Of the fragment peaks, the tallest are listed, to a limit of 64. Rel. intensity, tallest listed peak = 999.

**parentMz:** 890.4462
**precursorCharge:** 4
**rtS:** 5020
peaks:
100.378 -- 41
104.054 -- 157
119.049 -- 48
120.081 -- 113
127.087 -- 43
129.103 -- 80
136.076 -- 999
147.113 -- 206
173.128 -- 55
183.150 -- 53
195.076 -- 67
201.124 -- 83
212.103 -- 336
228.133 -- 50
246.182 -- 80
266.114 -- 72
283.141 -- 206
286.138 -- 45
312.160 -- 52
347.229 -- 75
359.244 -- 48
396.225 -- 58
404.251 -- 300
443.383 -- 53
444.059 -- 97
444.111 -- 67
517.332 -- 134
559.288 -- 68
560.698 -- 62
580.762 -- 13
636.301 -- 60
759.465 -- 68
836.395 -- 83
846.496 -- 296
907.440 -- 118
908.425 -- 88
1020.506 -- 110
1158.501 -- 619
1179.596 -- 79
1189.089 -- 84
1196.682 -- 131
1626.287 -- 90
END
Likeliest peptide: NPAIYYGGALYPPEDRFETADLGAMSEIIGTVK [fairly confident]
Mods: none | Cleavages seen: 13 of 32 | Measured neutral mass: 3557.756 Da
Fragment matches: 104.05: imm M; 120.08: imm F; 129.10: y1-H2O; 136.08: imm Y; 147.11: y1; 173.13: internal TV-CO; 195.08: b2-NH3; 201.12: internal TV; 212.10: b2; 246.18: y2; 266.11: b3-NH3; 283.14: b3; 286.14: internal DLG; 347.23: y3; 396.23: b4; 404.25: y4; 517.33: y5; 559.29: b5; 759.47: y7; 836.40: b8; 846.50: y8; 907.44: b9; 1179.60: y22-H2O²⁺

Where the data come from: Conditions of this sample: material: cell pellet. Enzyme: trypsin. MS used: Q Exactive.